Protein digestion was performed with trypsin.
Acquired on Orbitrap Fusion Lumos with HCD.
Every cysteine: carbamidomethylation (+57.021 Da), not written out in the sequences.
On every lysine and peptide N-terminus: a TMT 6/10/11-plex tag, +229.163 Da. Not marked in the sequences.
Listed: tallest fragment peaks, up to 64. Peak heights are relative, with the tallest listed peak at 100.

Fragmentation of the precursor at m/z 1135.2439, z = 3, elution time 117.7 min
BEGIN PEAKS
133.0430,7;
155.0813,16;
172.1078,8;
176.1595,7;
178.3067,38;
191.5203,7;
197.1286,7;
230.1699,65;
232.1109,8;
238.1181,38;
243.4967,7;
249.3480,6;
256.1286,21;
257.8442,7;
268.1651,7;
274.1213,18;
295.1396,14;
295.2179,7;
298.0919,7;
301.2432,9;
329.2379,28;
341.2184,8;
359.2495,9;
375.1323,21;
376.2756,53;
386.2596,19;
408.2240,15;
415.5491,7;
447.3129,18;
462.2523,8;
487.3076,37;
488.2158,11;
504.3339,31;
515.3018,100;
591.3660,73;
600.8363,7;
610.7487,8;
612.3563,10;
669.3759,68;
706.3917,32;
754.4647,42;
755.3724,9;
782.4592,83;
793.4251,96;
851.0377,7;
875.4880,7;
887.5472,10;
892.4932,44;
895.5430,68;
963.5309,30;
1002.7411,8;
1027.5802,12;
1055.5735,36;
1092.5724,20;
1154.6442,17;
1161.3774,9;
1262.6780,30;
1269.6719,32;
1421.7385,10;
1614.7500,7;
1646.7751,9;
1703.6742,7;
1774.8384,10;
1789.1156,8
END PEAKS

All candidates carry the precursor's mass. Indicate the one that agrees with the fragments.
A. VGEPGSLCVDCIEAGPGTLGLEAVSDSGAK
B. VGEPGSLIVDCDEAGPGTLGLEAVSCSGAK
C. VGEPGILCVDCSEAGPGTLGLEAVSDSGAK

VGEPGILCVDCSEAGPGTLGLEAVSDSGAK, choice C. b and y ions matched: 15 for A, 9 for B and 20 for C.

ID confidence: 99%
Explained peaks: b3 (515.30); y6 (793.43); b6 (782.46); y4 (591.37); b7 (895.54); b5 (669.38); cleaved tag (230.17); y1 (376.28); y7 (892.49); a6 (754.46); internal-PGT-H2O (238.12); a3 (487.31); b8 (1055.57); y5 (706.39); b10 (1269.67); y3 (504.33); y8 (963.53); y11 (1262.68); b1 (329.24); internal-CVD (375.13); internal-PGT (256.13); y9 (1092.57); b2 (386.26); y2 (447.31); internal-LC (274.12); b9 (1154.64); internal-PG (155.08); a8 (1027.58); internal-LCVD (488.22); b4 (612.36); y1-NH3 (359.25); a1 (301.24); imm(C(cam)) (133.04); internal-PGI (268.17)